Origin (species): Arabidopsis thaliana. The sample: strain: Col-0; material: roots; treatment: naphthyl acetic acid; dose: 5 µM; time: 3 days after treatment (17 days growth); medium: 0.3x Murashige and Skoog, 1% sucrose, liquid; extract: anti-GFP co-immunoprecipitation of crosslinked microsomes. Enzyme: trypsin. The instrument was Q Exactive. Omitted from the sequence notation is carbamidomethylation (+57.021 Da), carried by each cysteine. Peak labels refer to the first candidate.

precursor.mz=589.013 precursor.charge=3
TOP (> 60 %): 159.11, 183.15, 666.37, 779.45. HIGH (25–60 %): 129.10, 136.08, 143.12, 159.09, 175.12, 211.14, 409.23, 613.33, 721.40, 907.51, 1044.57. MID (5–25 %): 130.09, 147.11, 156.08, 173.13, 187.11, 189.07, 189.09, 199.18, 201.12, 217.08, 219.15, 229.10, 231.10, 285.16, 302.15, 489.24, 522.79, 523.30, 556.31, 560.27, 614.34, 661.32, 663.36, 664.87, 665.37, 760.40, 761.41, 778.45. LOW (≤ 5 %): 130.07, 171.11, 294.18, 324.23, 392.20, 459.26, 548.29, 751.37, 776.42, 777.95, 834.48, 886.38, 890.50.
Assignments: 175.12: y1+ +R, 409.23: y3+ +PH, 666.37: y6+ +GSL, 779.45: y7+ +L, 907.51: y8+ +Q, 1044.57: y9+ +H, 522.79: y9++, 664.87: y12++ +GNI, 721.40: y13++ +L, 777.95: y14++ +I, 211.14: b2+ +LP, 324.23: b3+ +I, 392.20: y3-NH3+, 183.15: a2+, 143.12: int(LG-CO), 171.11: int(LG), 173.13: int(SL-CO), 201.12: int(SL), 285.16: int(LGN), 665.37: y12++ iso1
Hits:
- LPILGNIHQLGSLPHR [possible, 50%]
- LPLLGNIHQLGSLPHR [possible, 50%]
Precursor neutral mass: 1764.017 Da